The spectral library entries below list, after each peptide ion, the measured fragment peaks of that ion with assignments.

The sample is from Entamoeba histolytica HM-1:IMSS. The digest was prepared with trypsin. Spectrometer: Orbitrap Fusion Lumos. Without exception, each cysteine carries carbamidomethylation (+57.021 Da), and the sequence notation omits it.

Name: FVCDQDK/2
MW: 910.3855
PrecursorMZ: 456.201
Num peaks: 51
100.509 3
110.071 8
114.103 3
120.081 100 Imm-F
129.102 33 y1-H2O
130.086 6 y1-NH3
131.082 5
133.043 12 Imm-C(cam)
134.569 3
136.075 19
141.066 4
147.113 10 y1
158.093 9
175.119 10
181.098 4
183.633 3
184.901 3
186.124 3
204.134 4
219.149 61 a2
222.124 5
231.125 3
244.213 16
247.145 11 b2
258.145 4
262.140 6 y2
276.065 8 int(CD)
278.540 3
291.124 4
300.202 19
320.856 4
372.189 5 y3-H2O
373.172 9 y3-NH3
390.200 11 y3
404.123 6 int(CDQ)
433.764 14
439.752 4
505.225 7 y4
519.151 7 int(CDQD)
589.292 6
595.319 5
611.315 9
646.364 6
647.245 6 y5-H2O
648.230 6 y5-NH3
656.396 11
665.255 65 y5
739.996 4
749.324 5
764.323 14 y6
783.428 4
Conf.: 0.99

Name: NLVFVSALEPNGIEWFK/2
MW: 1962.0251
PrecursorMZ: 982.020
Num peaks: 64
159.092 5 Imm-W
183.113 6
185.165 6 int(LV-CO)
200.139 53 a2
201.123 4
213.160 5 int(LV)
219.149 11 int(VF-CO)
228.134 71 b2
243.134 5 int(LE)
244.213 22
247.144 15 int(VF)
268.165 5
269.125 4 int(PNG)
282.180 5
283.141 5
294.181 11 y2
299.207 9 a3
300.202 9
309.192 4 b3-H2O
310.177 6 b3-NH3
315.207 4
327.203 100 b3
346.213 5 int(VFV)
354.213 5
361.188 7
368.193 7
382.208 8 int(PNGI)
387.203 4
405.213 5 int(FVSA)
419.195 5
465.247 5
467.262 9
474.271 23 b4
480.260 11 y3
493.240 6
511.251 14 int(PNGIE)
573.340 8 b5
591.292 4 y4-H2O
609.302 21 y4
614.327 4
669.327 5
697.330 7 int(PNGIEW)
716.380 6
779.409 10 y6
782.407 4
836.446 5
844.399 6
903.469 4
911.445 4
951.479 5
972.500 6 y8-H2O
973.483 7 y8-NH3
990.503 85 y8
1050.543 6
1101.532 10 y9-H2O
1119.544 23 y9
1149.611 4
1232.631 21 y10
1303.668 13 y11
1373.676 4 y12-NH3
1390.700 40 y12
1431.748 14
1489.767 16 y13
1636.837 21 y14
Conf.: 0.99

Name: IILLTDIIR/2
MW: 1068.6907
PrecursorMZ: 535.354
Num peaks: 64
116.071 2
120.081 7
123.041 5
123.081 1
129.102 2
136.076 2
137.057 5
138.065 2
149.045 9
167.055 12
175.119 10 y1
181.084 3
183.063 2
195.099 4
197.079 4
199.180 79 a2
211.095 2
219.149 1
221.084 3
223.064 3
225.043 2
227.175 45 b2
239.095 6
244.213 1
255.120 10
269.136 4
271.115 2
271.176 2 y2-NH3
277.118 1
281.051 13
288.203 2 y2
299.062 50
300.203 1
313.162 2
327.177 2
329.156 5
330.165 3 int(LTD)
340.259 10 b3
341.018 2
343.172 4
344.977 6
359.028 8
369.191 1
387.200 2
401.287 14 y3
403.194 4
413.263 2 y7-H2O(2+)
415.037 22
437.109 2
443.251 4 int(LLTD)
453.345 1 b4
461.237 3
503.108 3
516.314 8 y4
528.339 1
556.331 2
617.362 35 y5
712.436 2 y6-H2O
713.423 2 y6-NH3
730.445 41 y6
799.500 1
825.517 3 y7-H2O
843.528 100 y7
956.612 10 y8
Conf.: 0.99